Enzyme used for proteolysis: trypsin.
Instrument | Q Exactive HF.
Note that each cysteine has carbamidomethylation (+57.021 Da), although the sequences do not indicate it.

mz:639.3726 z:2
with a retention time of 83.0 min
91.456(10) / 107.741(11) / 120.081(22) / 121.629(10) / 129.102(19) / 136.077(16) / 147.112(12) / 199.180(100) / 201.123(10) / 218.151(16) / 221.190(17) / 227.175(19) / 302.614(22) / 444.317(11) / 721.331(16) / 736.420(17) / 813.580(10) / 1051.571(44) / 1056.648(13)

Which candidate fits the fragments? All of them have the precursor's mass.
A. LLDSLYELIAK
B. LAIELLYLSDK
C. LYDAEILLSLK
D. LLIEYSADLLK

LLDSLYELIAK (A). b and y ions with a match: 6 for A, 1 for B, 1 for C and 3 for D.

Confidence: 99%
Peak identities: 147.112 y1+; 218.151 y2+; 444.317 y4+; 736.420 y6+; 1051.571 y9+; 227.175 b2+; 129.102 y1-H2O+; 201.123 y2-NH3+; 199.180 a2+; 136.077 imm(Y)